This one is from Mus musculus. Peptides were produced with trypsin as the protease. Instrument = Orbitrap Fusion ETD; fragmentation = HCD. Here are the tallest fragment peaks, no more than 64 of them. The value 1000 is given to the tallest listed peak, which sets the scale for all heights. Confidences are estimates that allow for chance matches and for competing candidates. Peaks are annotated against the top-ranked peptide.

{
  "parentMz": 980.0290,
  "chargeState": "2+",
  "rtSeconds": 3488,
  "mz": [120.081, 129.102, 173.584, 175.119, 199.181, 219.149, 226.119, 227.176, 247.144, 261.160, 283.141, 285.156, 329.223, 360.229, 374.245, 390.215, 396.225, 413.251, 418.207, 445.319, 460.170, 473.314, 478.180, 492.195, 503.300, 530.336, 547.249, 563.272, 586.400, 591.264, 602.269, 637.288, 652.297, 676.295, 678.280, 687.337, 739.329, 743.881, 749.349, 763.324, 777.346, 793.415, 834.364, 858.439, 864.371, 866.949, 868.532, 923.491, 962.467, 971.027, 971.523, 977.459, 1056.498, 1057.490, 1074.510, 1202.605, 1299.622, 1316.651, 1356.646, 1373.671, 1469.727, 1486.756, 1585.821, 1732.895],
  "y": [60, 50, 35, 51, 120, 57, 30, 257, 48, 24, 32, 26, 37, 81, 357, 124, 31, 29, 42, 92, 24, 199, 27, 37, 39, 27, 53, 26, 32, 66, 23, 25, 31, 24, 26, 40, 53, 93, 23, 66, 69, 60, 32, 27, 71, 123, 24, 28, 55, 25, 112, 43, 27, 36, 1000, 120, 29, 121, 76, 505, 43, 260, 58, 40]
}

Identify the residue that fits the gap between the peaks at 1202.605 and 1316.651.
Gap 114.046: asparagine (N), residue mass 114.043.

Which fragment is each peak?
{"175.119": "y1", "418.207": "y3", "547.249": "y4", "676.295": "y5", "763.324": "y6", "864.371": "y7", "977.459": "y8", "1074.510": "y9", "1202.605": "y10", "1316.651": "y11", "1373.671": "y12", "687.337": "y12²⁺", "1486.756": "y13", "743.881": "y13²⁺", "1585.821": "y14", "793.415": "y14²⁺", "1732.895": "y15", "866.949": "y15²⁺", "923.491": "y16²⁺", "227.176": "b2", "374.245": "b3", "473.314": "b4", "586.400": "b5", "1056.498": "y9-H2O", "1057.490": "y9-NH3", "1299.622": "y11-NH3", "1356.646": "y12-NH3", "1469.727": "y13-NH3", "858.439": "y15-NH3²⁺", "868.532": "b8-NH3", "199.181": "a2", "445.319": "a4", "971.027": "precursor-H2O²⁺", "971.523": "precursor-NH3²⁺", "219.149": "internal FV-CO", "247.144": "internal FV", "261.160": "internal IF", "285.156": "internal LGN", "360.229": "internal IFV", "413.251": "internal LGNK", "460.170": "internal SEEN", "120.081": "imm. F"}

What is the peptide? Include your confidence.
LIFVLGNKPLTSEENER - 99%

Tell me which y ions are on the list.
y1, y3, y4, y5, y6, y7, y8, y9, y10, y11, y12, y13, y14, y15 and y16.

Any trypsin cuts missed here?
Zero missed sites.